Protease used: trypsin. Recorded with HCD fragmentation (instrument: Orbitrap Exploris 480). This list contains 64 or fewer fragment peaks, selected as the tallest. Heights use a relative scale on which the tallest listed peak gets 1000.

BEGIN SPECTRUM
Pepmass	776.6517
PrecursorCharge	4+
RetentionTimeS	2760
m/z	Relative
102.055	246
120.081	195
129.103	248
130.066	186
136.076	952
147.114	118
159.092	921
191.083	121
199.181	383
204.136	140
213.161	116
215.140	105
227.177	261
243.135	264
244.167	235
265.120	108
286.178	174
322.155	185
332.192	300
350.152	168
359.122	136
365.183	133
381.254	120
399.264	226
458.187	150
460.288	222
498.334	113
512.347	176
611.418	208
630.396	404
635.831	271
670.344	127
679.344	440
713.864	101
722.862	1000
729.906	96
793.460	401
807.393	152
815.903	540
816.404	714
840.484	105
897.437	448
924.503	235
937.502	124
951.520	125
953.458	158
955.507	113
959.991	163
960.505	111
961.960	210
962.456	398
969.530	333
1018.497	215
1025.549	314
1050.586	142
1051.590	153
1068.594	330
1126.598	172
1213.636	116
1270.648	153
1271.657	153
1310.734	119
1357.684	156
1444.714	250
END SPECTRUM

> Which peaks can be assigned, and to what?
{"imm E": 102.06, "y1-H2O": 129.10, "imm Y": 136.08, "y1": 147.11, "imm W": 159.09, "a2": 199.18, "y2": 204.14, "int. LV": 213.16, "int. LT": 215.14, "b2": 227.18, "int. LE": 243.14, "int. LTA": 286.18, "int. YW-CO": 322.16, "y4": 332.19, "int. YW": 350.15, "int. NDE": 359.12, "b4-H2O": 381.25, "b4": 399.26, "int. VNDE": 458.19, "y5": 460.29, "b5": 512.35, "b6": 611.42, "y7": 630.40, "y13++": 635.83, "y14-H2O++": 670.34, "y14++": 679.34, "y15-H2O++": 713.86, "y15++": 722.86, "y8": 793.46, "y16-NH3++": 807.39, "y16++": 815.90, "y16++ iso1": 816.40, "b8": 840.48, "y17++": 897.44, "y9": 924.50, "b9-H2O": 951.52, "y18++": 961.96, "y18++ iso1": 962.46, "b9": 969.53, "y19++": 1018.50, "y10": 1025.55, "b10-H2O": 1050.59, "b10-H2O iso1": 1051.59, "b10": 1068.59, "y11": 1126.60, "y12": 1213.64, "y13": 1270.65, "y13 iso1": 1271.66, "b12": 1310.73, "y14": 1357.68, "y15": 1444.71}

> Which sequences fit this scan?
1. ILTALVNDEVLEYWSSGSTTMYGLKGAGK [99%]

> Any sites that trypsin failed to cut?
1 (after K25).